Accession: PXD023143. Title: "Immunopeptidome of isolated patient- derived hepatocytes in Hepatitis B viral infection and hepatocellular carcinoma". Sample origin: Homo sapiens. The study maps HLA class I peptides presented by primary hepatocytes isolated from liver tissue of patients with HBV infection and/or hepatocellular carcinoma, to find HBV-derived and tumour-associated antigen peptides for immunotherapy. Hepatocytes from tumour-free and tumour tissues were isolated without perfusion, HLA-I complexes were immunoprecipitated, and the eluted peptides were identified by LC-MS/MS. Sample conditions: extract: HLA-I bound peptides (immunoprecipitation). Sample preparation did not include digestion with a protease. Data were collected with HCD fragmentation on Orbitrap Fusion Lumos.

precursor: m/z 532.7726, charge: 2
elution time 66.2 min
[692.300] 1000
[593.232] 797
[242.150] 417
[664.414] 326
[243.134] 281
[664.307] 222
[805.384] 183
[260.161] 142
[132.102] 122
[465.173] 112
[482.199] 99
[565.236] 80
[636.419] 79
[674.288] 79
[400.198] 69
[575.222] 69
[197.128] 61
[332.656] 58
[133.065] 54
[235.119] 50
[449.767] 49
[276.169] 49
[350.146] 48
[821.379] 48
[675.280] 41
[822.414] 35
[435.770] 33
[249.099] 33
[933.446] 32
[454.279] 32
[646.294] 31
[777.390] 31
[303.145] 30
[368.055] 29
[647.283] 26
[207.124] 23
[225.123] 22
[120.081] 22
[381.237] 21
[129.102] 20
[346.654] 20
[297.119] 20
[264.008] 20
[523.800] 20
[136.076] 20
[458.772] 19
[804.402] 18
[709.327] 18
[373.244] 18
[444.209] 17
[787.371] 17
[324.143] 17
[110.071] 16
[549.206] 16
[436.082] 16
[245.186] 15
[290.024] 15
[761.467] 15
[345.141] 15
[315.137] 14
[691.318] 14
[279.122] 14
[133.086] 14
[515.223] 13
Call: (-17.03)-QHTDQVIQL (99%)
Molecular formula: C46H73N13O16
Monoisotopic mass: 1063.5298 Da
Mass error: +0.8 ppm
Intensity explained: 73%
Bond coverage: 7 of 8
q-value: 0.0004
Neutral mass: 1063.531 Da
Peak identities:
110.071,imm H
132.102,y1+
242.150,y2-H2O+
243.134,y2-NH3+
249.099,b2+
260.161,y2+
297.119,b5++
345.141,internal TDQ
346.654,b6++
350.146,b3+
373.244,y3+
444.209,internal TDQV
465.173,b4+
482.199,internal HTDQ
565.236,a5+
575.222,b5-H2O+
593.232,b5+
664.307,a6+
674.288,b6-H2O+
675.280,b6-NH3+
692.300,b6+
777.390,a7+
787.371,b7-H2O+
805.384,b7+
933.446,b8+
Looks chimeric with: RPSLPLPHF (2+), giving y2+ 303.145, y3+ 400.198, b4+ 454.279, b6+ 664.414, b7+ 761.467